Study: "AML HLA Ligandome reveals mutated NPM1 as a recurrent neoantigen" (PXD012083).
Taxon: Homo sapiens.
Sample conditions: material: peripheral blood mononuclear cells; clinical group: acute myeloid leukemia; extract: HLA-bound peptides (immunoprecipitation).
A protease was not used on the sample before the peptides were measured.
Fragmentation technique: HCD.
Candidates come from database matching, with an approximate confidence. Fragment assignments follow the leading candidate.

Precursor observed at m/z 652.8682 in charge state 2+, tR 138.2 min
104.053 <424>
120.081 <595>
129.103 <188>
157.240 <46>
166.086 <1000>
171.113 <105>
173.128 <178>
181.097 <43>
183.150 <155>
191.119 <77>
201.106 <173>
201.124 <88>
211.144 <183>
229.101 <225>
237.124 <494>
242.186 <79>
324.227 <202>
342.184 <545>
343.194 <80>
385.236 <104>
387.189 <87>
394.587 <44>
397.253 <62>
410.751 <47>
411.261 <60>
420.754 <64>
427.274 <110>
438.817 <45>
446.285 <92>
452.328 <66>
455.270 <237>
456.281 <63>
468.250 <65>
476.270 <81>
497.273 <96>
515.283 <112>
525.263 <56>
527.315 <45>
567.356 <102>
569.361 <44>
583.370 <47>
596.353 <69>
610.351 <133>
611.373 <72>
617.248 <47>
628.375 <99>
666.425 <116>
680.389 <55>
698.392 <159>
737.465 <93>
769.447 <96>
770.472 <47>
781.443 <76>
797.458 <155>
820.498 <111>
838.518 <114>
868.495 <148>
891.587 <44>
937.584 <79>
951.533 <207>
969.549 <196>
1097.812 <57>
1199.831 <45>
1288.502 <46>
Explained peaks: 104.053 (immonium M) | 120.081 (immonium F) | 166.086 (y1) | 171.113 (int. VA) | 173.128 (int. TV-28) | 183.150 (int. PI-28) | 201.106 (a2) | 201.124 (int. TV) | 211.144 (int. PI) | 229.101 (b2) | 237.124 (y2) | 242.186 (int. LK) | 324.227 (int. PIL) | 342.184 (b3) | 387.189 (int. DVAT) | 427.274 (a4) | 455.270 (b4) | 456.281 (int. LKDV) | 476.270 (b9-18(2+)) | 583.370 (b5) | 680.389 (b6-18) | 698.392 (b6) | 797.458 (b7) | 868.495 (b8) | 951.533 (b9-18) | 969.549 (b9)
Candidates, best first:
  MPILKDVATVAF | near certain
Chemical formula: C61H101N13O16S
Calculated monoisotopic mass: 1303.7210 Da
Bond coverage: 10 of 11
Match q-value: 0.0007
Neutral mass: 1303.722 Da
Order not fixed by the main ion series: M1-P2